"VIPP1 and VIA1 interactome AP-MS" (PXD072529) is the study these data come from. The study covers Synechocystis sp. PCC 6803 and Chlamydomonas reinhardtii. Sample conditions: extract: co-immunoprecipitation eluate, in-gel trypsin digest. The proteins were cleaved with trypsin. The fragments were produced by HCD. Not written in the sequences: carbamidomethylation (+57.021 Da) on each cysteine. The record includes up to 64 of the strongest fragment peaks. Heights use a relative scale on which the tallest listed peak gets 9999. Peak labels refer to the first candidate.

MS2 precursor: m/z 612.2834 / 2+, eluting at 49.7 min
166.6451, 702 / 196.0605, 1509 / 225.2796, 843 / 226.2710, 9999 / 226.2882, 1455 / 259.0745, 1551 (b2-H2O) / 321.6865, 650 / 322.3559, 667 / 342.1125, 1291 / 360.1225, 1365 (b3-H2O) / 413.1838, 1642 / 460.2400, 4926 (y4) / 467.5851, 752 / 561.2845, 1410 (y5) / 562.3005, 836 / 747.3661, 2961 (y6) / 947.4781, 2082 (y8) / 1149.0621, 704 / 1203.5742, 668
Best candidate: EM(ox)TVWTPSEK [90%]
Mods: oxidation on M2
Calculated mass: 1222.5540 Da
Error: -1.4 ppm
Backbone bonds with an ion: 4 of 9
Protein: Alpha-1,4 glucan phosphorylase (PHOA, Q2VA40)
Protein's organism: Chlamydomonas reinhardtii